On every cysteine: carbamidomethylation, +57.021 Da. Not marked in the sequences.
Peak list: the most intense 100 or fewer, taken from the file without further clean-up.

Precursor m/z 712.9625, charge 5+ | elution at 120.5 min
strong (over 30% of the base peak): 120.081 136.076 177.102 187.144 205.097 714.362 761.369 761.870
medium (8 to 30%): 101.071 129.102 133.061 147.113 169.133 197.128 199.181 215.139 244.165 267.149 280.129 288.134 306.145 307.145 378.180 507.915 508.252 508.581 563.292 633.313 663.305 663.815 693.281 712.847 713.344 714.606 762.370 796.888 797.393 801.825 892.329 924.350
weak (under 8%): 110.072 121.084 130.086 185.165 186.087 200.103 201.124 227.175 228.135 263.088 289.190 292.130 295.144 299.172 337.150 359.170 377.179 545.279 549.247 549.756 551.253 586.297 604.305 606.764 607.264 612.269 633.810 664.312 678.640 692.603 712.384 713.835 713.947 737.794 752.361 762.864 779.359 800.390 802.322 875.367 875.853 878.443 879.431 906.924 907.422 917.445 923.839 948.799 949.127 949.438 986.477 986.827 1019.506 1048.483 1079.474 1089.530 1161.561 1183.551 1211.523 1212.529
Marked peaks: 147.113: y1 +K, 307.145: y2 +C, 378.180: y3 +A, 549.247: y9 2+, 1212.529: y10 +D, 606.764: y10 2+, 663.305: y11 2+ +L, 761.369: y13 2+ +PV, 507.915: y13 3+, 796.888: y14 2+ +A, 906.924: y16 2+ +GY, 1183.551: y22 2+, 948.799: y26 3+, 986.477: y27 3+ +I, 1019.506: y28 3+ +V, 205.097: b2 +GF, 306.145: b3 +T, 377.179: b4 +A, 604.305: b6 +QV, 129.102: y1-H2O, 130.086: y1-NH3, 1079.474: y9-H2O, 752.361: y13-H2O 2+, 288.134: b3-H2O, 359.170: b4-H2O, 586.297: b6-H2O, 177.102: a2, 169.133: internal PV-CO, 186.087: internal GQ, 197.128: internal PV, 199.181: internal II-CO, 200.103: internal AQ, 201.124: internal IS, 227.175: internal II, 228.135: internal QV, 292.130: internal AGY, 299.172: internal AQV, 101.071: immonium Q, 110.072: immonium H, 120.081: immonium F, 136.076: immonium Y, 121.084: immonium F isotope, 508.252: y13 3+ isotope, 607.264: y10 2+ isotope, 761.870: y13 2+ isotope, 762.370: y13 2+ 2nd isotope, 797.393: y14 2+ isotope, 907.422: y16 2+ isotope, 949.127: y26 3+ isotope
Sequences that fit:
#1 GFTAQVIILN(deam)HPGQISAGYAPVLDCHTAHIACK - 65%
#2 GFTAQVIILNHPGQ(deam)ISAGYAPVLDCHTAHIACK - 20%
#3 GFTAQVIILNHPGQISAGYAPVLDCHTAHIACK isolated at M+1 - 15%
From protein: Elongation factor 1-alpha 1 (EEF1A1, P68104)

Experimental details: Origin (species): Homo sapiens. Experimental condition: strain: primary erythroid progenitor (CFU-E) cells; material: whole cell lysate; clinical group: healthy donor; treatment: unstimulated, growth factor deprived; method: label-free LC-MS/MS, Q Exactive. Peptides were fragmented with HCD.